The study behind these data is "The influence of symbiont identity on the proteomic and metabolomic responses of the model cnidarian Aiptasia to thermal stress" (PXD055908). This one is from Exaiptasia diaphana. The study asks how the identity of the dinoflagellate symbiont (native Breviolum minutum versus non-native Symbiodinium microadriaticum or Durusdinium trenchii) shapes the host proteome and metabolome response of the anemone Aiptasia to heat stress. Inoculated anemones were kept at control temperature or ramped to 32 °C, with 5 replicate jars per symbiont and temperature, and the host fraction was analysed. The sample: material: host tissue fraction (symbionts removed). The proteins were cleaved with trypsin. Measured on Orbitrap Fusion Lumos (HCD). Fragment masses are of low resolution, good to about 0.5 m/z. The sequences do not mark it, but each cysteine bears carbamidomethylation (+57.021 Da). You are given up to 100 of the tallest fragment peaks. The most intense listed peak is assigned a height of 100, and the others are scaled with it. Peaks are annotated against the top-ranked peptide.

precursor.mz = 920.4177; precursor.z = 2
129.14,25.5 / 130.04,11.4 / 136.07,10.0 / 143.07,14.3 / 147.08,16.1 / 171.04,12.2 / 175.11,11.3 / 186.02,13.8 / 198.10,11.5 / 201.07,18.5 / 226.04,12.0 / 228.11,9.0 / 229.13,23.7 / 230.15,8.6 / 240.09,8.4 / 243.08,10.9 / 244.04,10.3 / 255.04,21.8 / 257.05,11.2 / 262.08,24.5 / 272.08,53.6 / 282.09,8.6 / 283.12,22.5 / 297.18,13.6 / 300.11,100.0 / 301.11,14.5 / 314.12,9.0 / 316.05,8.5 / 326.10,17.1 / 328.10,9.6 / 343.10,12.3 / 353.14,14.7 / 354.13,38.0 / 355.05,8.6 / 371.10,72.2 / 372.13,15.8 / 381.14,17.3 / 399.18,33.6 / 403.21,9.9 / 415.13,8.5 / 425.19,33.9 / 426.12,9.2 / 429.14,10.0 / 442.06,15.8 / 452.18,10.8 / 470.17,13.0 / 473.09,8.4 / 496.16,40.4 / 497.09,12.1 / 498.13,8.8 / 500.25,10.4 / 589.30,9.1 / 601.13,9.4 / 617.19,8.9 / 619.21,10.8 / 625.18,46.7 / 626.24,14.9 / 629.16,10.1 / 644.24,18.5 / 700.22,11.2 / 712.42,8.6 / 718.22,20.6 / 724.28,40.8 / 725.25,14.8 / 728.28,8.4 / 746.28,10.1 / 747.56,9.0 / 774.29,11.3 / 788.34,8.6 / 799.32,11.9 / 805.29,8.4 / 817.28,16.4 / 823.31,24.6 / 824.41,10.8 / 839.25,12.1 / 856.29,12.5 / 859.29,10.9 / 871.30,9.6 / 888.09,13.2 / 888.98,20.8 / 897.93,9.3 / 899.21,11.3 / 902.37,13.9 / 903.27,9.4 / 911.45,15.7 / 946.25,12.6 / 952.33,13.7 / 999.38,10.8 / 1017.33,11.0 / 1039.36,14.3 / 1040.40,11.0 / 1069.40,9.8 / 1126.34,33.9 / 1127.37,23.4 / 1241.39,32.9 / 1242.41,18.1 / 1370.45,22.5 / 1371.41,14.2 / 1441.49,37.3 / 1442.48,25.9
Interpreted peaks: 147.08 is y(1) +K; 262.08 is y(2) +D; 425.19 is y(3) +Y; 496.16 is y(4) +A; 625.18 is y(5) +E; 724.28 is y(6) +V; 823.31 is y(7) +V; 952.33 is y(8) +E; 1039.36 is y(9) +S; 1126.34 is y(10) +S; 1241.39 is y(11) +D; 1370.45 is y(12) +E; 1441.49 is y(13) +A; 229.13 is b(4); 300.11 is b(5) +A; 399.18 is b(6) +V; 470.17 is b(7) +A; 1017.33 is b(12); 805.29 is y(7)-H2O; 282.09 is b(5)-H2O; 381.14 is b(6)-H2O; 452.18 is b(7)-H2O; 999.38 is b(12)-H2O; 201.07 is a(4); 272.08 is a(5); 371.10 is a(6); 911.45 is precursor-H2O²⁺; 136.07 is immonium Y; 426.12 is y(3) isotope; 497.09 is y(4) isotope; 626.24 is y(5) isotope; 725.25 is y(6) isotope; 824.41 is y(7) isotope; 1040.40 is y(9) isotope; 1127.37 is y(10) isotope; 1242.41 is y(11) isotope; 1371.41 is y(12) isotope; 1442.48 is y(13) isotope
Rank 1: GGGGAVAEDSSEVVEAYDK - 0.99
Formula: C76H118N20O33 | Monoisotopic mass: 1838.8170 Da | Intensity explained: 55% | Cleavages seen: 15 of 18 | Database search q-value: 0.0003 | Source protein: Adenylyl cyclase-associated protein (A0A913XY35) | Neutral mass: 1838.821 Da | Order not fixed by the main ion series: none